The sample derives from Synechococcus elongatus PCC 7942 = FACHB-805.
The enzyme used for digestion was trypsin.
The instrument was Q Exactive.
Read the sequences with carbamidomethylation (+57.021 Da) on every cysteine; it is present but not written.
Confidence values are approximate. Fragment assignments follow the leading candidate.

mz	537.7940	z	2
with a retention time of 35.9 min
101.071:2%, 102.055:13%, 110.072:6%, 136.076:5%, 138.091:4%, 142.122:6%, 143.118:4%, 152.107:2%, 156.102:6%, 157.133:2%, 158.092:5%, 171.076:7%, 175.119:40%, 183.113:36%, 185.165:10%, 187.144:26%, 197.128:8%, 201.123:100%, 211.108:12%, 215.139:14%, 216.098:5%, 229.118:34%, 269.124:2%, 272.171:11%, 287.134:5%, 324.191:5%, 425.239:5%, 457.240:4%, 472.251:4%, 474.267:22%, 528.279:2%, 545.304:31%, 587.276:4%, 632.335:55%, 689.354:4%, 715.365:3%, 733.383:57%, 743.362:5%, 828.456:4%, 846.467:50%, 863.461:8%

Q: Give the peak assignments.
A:
102.055 → a1
158.092 → y1-NH3
175.119 → y1
187.144 → internal LT-CO
197.128 → internal LT-H2O
201.123 → a2
211.108 → b2-H2O
215.139 → internal LT
216.098 → internal SAG
229.118 → b2
287.134 → y2-NH3
324.191 → b3-H2O
425.239 → b4-H2O
457.240 → y4-NH3
474.267 → y4
528.279 → y5-NH3
545.304 → y5
632.335 → y6
733.383 → y7
828.456 → y8-H2O
846.467 → y8

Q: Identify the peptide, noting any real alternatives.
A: EVLTSAGLER, probability 99%

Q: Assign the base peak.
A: At m/z 201.123: a2, corresponding to the first 2 residues (EV), charge 1+, minus CO.

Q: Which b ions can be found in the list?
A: b2.